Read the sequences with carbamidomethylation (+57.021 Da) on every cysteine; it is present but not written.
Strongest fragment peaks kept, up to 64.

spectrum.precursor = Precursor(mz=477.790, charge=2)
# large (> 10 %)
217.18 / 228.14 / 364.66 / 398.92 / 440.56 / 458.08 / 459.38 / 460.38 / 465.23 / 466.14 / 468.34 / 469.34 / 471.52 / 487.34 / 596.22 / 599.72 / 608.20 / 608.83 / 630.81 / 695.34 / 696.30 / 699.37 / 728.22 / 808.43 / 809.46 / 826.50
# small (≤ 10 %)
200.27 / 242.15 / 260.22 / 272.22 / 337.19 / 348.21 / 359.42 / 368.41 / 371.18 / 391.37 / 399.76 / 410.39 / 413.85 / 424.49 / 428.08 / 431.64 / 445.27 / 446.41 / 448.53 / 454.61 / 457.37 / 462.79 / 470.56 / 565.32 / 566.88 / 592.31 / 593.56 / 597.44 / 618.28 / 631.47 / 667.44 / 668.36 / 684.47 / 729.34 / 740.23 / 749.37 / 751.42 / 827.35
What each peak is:
mz,ion
260.22,y2
359.42,y3
487.34,y4
699.37,y6
468.34,b4
596.22,b5
695.34,b6
808.43,b7
242.15,y2-H2O
228.14,a2
667.44,a6
696.30,b6 isotope
809.46,b7 isotope
Candidate peptides:
  RVPDQVLK 0.99
PTMs: none; Theoretical neutral mass: 953.5658 Da; Intensity explained: 33%; Cleavages seen: 5 of 7; Source protein: Uncharacterized protein (KP509_16G005900, A0A8T2T0P5); Residues: 98-105; Observed mass: 953.565 Da; Order not fixed by the main ion series: R1-V2, P3-D4

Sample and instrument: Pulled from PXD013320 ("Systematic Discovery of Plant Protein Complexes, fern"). Biological source: Ceratopteris richardii. Sample conditions: run type: fraction series; material: frond extract; extract: native extract, size exclusion chromatography. The peptides result from digestion with trypsin. Instrument of acquisition: Orbitrap Fusion. Fragment m/z values are accurate only to about 0.5.